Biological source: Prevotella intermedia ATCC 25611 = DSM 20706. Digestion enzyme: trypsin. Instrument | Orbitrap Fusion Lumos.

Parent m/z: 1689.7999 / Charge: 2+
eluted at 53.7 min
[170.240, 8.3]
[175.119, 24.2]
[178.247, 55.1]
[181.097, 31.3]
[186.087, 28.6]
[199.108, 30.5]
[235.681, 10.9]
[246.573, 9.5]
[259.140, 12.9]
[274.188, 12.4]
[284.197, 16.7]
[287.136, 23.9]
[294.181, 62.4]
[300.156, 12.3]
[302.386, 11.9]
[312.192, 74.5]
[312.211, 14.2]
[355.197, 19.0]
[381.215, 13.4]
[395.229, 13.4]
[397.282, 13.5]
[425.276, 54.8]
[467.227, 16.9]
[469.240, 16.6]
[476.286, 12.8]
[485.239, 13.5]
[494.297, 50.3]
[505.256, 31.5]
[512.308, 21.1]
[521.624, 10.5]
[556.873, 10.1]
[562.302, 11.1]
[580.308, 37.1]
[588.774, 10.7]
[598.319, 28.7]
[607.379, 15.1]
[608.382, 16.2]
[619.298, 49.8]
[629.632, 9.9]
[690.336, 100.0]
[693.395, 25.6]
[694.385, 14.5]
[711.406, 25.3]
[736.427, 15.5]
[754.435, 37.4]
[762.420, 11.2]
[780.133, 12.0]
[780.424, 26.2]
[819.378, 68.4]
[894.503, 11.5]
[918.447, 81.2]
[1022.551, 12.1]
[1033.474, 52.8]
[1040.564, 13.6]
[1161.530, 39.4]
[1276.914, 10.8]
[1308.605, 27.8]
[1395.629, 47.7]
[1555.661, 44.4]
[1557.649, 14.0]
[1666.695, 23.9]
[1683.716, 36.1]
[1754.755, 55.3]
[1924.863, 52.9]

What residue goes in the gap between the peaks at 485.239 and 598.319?
The two peaks differ by 113.080; this matches leucine or isoleucine (L/I), residue mass 113.084.

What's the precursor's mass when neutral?
Subtract 1.00728 from the m/z and multiply the result by 2: 3377.585 Da.

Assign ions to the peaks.
y_1+ 175.119
internal-TP-H2O 181.097
b_2+ 186.087
internal-TP 199.108
a_3+ 259.140
y_2+ 274.188
b_3+ 287.136
internal-PTI-H2O 294.181
internal-TPT 300.156
internal-PTI 312.192
internal-PTIL 425.276
b_5-H2O+ 467.227
b_5+ 485.239
y_4+ 505.256
internal-PTILS 512.308
b_6-H2O+ 580.308
b_6+ 598.319
y_5+ 619.298
y_6+ 690.336
b_7-H2O+ 693.395
b_7-NH3+ 694.385
b_7+ 711.406
b_8-H2O+ 780.424
y_7+ 819.378
b_9-NH3+ 894.503
y_8+ 918.447
b_10-H2O+ 1022.551
y_9+ 1033.474
b_10+ 1040.564
y_10+ 1161.530
y_11+ 1308.605
y_12+ 1395.629
y_13+ 1555.661
y_14-NH3+ 1666.695
y_14+ 1683.716
y_15+ 1754.755
y_17+ 1924.863

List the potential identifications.
NATPTILSIELGEDGIAQC[+57.0215]SFQDVEANC[+57.0215]AVR
Posterior probability: 0.99

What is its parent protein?
Lipoprotein (CTM53_00990, A0AAJ3RSB1), residues 48 to 78 (shared; other genes: 1).

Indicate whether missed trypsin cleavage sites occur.
No missed sites.

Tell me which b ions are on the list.
b2, b3, b5, b6, b7 and b10.